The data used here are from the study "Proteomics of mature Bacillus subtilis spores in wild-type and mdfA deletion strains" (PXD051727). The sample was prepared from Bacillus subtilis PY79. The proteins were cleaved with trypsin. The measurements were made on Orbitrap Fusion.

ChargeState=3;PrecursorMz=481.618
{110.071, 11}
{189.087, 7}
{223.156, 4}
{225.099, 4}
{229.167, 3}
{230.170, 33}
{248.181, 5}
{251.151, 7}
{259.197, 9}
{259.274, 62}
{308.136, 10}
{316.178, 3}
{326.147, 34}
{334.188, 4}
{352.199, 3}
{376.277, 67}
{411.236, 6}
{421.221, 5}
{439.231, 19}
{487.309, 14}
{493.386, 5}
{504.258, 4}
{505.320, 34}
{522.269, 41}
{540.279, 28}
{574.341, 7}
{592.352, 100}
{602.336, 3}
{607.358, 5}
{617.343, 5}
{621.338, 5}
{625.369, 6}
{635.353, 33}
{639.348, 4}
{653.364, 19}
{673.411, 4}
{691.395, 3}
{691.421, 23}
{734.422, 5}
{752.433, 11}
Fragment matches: 376.277 y1, 505.320 y2, 592.352 y3, 691.421 y4, 189.087 b2, 326.147 b3, 439.231 b4, 540.279 b5, 653.364 b6, 752.433 b7, 487.309 y2-H2O, 574.341 y3-H2O, 673.411 y4-H2O, 308.136 b3-H2O, 421.221 b4-H2O, 522.269 b5-H2O, 635.353 b6-H2O, 734.422 b7-H2O, 411.236 a4, 625.369 a6, 223.156 internal HI-CO, 225.099 internal SH, 251.151 internal HI, 334.188 internal HIT-H2O, 352.199 internal HIT, 110.071 H immonium, 230.170 whole tag
Proposed peptide: TSHITIVVSEK[+229.1629]
Confidence: very strong
Also possible: n/a
PTMs: a TMT 6/10/11-plex tag on K11
Matched intensity: 82%
Cleavages seen: 9 of 10
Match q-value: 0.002
Organism: Bacillus subtilis
Observed mass: 1441.832 Da
Stretches of unproven order: T1-S2